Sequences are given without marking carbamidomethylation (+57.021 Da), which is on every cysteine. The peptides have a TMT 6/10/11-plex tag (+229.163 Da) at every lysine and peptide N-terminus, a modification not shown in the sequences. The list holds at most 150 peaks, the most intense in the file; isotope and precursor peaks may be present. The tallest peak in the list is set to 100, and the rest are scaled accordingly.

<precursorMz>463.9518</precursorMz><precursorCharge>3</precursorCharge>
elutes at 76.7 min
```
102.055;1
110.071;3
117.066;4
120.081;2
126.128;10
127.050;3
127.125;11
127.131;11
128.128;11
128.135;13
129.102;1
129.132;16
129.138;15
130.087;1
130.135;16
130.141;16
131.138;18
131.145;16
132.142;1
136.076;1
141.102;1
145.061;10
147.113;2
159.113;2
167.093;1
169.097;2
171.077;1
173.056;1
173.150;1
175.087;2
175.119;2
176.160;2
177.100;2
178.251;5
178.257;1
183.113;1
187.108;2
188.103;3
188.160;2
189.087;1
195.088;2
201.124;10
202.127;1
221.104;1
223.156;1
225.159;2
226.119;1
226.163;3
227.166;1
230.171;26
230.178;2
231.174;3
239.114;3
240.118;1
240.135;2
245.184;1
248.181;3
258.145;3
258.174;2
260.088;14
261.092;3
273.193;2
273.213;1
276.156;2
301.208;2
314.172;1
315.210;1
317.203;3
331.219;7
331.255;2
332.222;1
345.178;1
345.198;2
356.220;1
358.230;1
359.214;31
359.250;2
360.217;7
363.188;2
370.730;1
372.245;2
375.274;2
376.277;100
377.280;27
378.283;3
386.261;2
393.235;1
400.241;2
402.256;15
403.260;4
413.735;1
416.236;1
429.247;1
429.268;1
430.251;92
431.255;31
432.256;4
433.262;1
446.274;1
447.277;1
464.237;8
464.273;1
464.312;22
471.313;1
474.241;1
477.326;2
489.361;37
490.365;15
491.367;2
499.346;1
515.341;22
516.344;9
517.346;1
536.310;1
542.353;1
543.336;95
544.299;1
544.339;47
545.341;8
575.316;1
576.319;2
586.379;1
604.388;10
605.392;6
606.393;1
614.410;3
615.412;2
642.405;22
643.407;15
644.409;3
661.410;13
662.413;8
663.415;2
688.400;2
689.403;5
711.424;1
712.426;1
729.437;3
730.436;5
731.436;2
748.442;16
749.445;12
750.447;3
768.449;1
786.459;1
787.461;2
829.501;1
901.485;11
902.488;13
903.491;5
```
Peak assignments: y1 +K 376.28, y2 +I 489.36, y2++ 245.18, y3 +D 604.39, y4 +G 661.41, y5 +S 748.44, b1 +E 359.21, b2 +A 430.25, b3 +I 543.34, b4 +V 642.41, b5 +S 729.44, b6 +G 786.46, b7 +D 901.49, y1-NH3 359.25, y3-H2O 586.38, y5-H2O 730.44, y6-H2O 829.50, b5-H2O 711.42, b6-H2O 768.45, a1 331.22, a2 402.26, a3 515.34, a4 614.41, SG-CO internal 117.07, SG-H2O internal 127.05, SG internal 145.06, VS-CO internal 159.11, VS-H2O internal 169.10, GD internal 173.06, VS internal 187.11, SGD internal 260.09, immonium E 102.06, whole tag 230.17, tag reporter 126.13, tag reporter 127.13, tag reporter 127.13, tag reporter 128.13, tag reporter 128.14, tag reporter 129.13, tag reporter 129.14, tag reporter 130.14, tag reporter 130.14, tag reporter 131.14, tag reporter 131.15, tag reporter isotope 132.14, whole tag isotope 231.17, SGD internal isotope 261.09, a1 isotope 332.22, b1 isotope 360.22, y1 isotope 377.28, y1 2nd isotope 378.28, a2 isotope 403.26, b2 isotope 431.26, b2 2nd isotope 432.26, b2 3rd isotope 433.26, y2 isotope 490.37, y2 2nd isotope 491.37, a3 isotope 516.34, a3 2nd isotope 517.35, b3 isotope 544.34, b3 2nd isotope 545.34, y3 isotope 605.39, y3 2nd isotope 606.39, a4 isotope 615.41, b4 isotope 643.41, b4 2nd isotope 644.41, y4 isotope 662.41, y4 2nd isotope 663.42, y5-H2O isotope 731.44, y5 isotope 749.45, y5 2nd isotope 750.45, b7 isotope 902.49, b7 2nd isotope 903.49
Rank 1: EAIVSGDIK 0.99
Theoretical neutral mass: 1388.8281 Da
Precursor error: +3.9 ppm
Intensity explained: 85%
Protein match: Transcriptional regulator, GntR family (Dhaf_2044, B8FRU3)
Organism: Desulfitobacterium hafniense
Neutral mass: 1388.834 Da
Order not shown by the fragments: none

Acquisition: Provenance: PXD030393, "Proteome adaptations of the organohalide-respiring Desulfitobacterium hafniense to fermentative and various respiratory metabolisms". The sample was taken from Desulfitobacterium hafniense DCB-2. Conditions of this sample: strain: DCB-2; material: cells; extract: OFF-Gel peptide fraction; fraction: 01. Enzymatic digestion was performed using trypsin. The mass spectrometer used was Orbitrap Fusion Lumos, with HCD as the fragmentation method.